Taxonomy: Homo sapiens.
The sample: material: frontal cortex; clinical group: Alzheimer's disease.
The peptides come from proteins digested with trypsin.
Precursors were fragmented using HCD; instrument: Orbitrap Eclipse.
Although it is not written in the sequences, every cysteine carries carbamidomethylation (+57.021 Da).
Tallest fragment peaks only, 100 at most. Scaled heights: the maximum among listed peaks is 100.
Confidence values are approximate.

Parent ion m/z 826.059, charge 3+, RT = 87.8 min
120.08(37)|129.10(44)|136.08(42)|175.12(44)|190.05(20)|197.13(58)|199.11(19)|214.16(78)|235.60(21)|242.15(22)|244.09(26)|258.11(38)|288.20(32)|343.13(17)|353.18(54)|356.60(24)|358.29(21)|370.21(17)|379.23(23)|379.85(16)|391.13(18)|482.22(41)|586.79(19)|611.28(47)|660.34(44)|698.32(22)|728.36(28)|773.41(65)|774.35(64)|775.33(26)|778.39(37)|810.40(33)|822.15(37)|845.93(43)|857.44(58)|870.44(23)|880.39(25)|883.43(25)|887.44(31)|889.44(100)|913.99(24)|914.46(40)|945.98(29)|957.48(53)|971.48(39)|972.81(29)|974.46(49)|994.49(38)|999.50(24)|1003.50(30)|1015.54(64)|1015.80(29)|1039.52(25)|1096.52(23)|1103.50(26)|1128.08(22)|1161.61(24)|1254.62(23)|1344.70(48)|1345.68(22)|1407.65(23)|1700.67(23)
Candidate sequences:
1) RAPLATMESLSDTESLYSFDSR - strong
Elemental formula: C105H166N28O39S
Theoretical neutral mass: 2475.1588 Da
Taxon: Homo sapiens
Explained peaks: y1 (175.12); y5 (611.28); y6 (774.35); y7 (887.44); y8 (974.46); y9 (1103.50); b8 (870.44); b9 (957.48); b12-H2O (1254.62); immonium F (120.08); immonium Y (136.08)